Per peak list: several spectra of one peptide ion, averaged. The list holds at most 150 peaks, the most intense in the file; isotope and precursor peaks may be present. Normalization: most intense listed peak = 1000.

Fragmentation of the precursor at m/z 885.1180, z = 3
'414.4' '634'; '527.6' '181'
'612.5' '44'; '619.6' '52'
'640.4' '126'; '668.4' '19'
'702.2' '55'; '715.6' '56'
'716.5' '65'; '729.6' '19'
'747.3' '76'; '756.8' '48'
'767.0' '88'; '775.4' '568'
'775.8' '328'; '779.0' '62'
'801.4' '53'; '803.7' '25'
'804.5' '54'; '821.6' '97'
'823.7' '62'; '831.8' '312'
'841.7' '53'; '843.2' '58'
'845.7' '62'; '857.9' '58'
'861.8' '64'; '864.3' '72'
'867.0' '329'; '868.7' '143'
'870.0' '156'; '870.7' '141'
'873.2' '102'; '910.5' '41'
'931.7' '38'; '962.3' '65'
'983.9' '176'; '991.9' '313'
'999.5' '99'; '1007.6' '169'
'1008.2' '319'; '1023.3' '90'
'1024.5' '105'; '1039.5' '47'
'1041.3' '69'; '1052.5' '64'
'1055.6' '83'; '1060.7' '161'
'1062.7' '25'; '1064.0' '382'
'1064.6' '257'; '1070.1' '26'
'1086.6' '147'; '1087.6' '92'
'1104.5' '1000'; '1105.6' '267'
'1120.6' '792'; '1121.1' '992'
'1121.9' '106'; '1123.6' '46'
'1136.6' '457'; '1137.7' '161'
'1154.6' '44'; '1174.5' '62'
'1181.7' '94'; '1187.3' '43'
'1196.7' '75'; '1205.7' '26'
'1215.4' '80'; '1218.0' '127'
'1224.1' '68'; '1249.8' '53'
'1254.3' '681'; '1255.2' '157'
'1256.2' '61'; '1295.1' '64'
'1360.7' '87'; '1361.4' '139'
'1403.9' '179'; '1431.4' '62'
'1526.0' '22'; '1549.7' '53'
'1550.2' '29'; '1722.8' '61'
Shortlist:
* FLEQSEEQIPSAAYEQYIIPAVK 99%
Modifications: none
Theoretical neutral mass: 2652.3323 Da
Intensity explained: 38%
Bonds covered: 9 of 22
Organism: Schizosaccharomyces pombe
What each peak is: 414.4: y4; 527.6: y5; 612.5: y10++; 640.4: y6; 775.4: y14++; 803.7: y7; 831.8: y15++; 931.7: y8; 1007.6: b17++; 1060.7: y9; 1064.0: b18++; 1086.6: b9-H2O; 1087.6: b9-H2O 13C; 1104.5: b9; 1105.6: b9 13C; 1120.6: b19++; 1205.7: y10-H2O; 1722.8: b15

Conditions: Sample origin: Schizosaccharomyces pombe. The technique used to fragment the peptides was CID. MS2 resolution: low (0.5 m/z tolerance).